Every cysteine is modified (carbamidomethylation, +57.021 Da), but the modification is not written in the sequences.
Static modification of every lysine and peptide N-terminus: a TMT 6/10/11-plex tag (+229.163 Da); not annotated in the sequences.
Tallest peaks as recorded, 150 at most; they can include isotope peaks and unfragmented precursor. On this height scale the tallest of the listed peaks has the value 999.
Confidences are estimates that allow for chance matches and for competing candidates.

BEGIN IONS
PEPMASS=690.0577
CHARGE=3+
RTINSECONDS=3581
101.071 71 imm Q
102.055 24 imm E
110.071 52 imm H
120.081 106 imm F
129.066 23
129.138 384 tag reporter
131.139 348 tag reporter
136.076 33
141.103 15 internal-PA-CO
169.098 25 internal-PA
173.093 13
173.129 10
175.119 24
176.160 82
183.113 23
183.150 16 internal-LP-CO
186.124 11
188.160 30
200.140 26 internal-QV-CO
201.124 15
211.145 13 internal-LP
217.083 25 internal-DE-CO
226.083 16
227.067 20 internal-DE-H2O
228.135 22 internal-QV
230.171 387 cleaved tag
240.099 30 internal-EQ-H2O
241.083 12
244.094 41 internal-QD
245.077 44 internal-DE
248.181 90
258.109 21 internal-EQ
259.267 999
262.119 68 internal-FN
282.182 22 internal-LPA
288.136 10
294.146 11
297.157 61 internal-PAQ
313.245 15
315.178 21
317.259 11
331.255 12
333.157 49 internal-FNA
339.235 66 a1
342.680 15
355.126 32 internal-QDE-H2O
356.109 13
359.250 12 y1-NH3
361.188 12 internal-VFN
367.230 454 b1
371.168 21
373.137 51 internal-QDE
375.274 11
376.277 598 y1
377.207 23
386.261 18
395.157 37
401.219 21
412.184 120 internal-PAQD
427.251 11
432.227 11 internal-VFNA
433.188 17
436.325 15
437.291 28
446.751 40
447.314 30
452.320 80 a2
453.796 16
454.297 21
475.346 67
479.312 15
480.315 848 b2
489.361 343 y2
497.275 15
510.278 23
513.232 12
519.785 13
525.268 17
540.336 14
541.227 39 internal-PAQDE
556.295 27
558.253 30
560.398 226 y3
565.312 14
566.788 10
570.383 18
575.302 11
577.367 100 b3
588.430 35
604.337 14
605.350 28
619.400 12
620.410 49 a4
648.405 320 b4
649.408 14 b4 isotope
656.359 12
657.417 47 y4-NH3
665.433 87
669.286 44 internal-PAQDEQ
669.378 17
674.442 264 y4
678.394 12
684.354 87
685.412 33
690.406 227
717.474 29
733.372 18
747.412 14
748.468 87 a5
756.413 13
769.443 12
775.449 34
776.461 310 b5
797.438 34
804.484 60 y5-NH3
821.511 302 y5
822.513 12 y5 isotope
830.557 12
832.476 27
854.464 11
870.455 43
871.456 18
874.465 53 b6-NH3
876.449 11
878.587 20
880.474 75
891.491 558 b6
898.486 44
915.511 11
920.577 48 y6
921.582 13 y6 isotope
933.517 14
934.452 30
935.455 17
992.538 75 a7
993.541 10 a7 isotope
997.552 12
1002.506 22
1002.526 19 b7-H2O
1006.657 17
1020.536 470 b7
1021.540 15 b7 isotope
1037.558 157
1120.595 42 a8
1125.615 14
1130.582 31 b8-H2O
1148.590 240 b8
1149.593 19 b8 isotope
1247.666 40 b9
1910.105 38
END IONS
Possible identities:
* HLPAQDEQVFNAIK (99%)
Modified residues: only the fixed ones
Chemical formula: C88[13C]8H152N22[15N]2O26
Error: -0.3 ppm
Matched intensity: 70%
Precursor neutral mass: 2067.151 Da
Further peaks fit a co-eluting peptide: M(ox)LNESNISGTPLAVGYR, 3+, precursor 689.70. Ions: 175.12 y1; 565.31 y5; 604.34 b3; 678.39 y6; 733.37 b4; 775.45 y7; 933.52 y9; 934.45 b6

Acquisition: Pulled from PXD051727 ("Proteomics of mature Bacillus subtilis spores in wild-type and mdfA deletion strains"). Source organism: Bacillus subtilis PY79. Sample conditions: strain: PY79; material: mature spores; extract: high pH reversed-phase peptide fraction; fraction: 4. The proteins underwent trypsin digestion. The peptides were measured on Orbitrap Fusion.